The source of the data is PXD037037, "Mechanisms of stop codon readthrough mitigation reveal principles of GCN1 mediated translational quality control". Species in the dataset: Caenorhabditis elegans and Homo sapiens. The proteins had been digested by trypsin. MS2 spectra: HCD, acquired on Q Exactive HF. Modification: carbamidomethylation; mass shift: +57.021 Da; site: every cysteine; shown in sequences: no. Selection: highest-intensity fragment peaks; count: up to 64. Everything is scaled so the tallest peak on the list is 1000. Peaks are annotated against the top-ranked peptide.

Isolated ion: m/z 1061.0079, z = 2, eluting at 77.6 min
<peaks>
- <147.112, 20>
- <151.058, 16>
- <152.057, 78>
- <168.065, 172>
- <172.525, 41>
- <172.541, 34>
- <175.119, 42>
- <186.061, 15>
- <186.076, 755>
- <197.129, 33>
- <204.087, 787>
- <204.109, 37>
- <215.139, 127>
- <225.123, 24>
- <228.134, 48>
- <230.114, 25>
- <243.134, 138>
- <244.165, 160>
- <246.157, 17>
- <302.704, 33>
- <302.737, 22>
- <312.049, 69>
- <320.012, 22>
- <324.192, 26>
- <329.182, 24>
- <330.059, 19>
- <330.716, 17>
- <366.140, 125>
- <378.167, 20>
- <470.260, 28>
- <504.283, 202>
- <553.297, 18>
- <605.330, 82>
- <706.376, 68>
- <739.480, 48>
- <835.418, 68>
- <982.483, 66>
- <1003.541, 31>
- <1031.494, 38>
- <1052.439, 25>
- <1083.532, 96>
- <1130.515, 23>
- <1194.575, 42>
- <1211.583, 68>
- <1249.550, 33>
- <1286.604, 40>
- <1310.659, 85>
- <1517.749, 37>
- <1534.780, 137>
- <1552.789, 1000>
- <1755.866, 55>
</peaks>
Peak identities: y(1)+ +K 147.11, y(2)+ +P 244.17, y(4)+ +PY 504.28, y(5)+ +T 605.33, y(6)+ +T 706.38, y(7)+ +E 835.42, y(8)+ +F 982.48, y(9)+ +T 1083.53, y(10)+ +Q 1211.58, y(11)+ +V 1310.66, b(2)+ +EI 243.13, b(4)+ +VQ 470.26, y(10)-NH3+ 1194.58, b(2)-H2O+ 225.12, b(3)-H2O+ 324.19, b(5)-H2O+ 553.30, b(9)-H2O+ 1031.49, a(2)+ 215.14, ox HexNAc-2H2O 168.07, ox HexNAc-H2O 186.08, ox HexNAc 204.09, ox HexHexNAc 366.14, Y0+ 1552.79, Y1+ 1755.87, int. VQ 228.13, int. QT 230.11, int. VQT 329.18, int. TFE 378.17
Proposed peptide: EIVQTFETTPYPK and O-linked sugar of composition HexNAc2Hex1 (+568.212 Da), position not fixed by the fragments
Probability correct: 0.90
Neutral mass: 2120.001 Da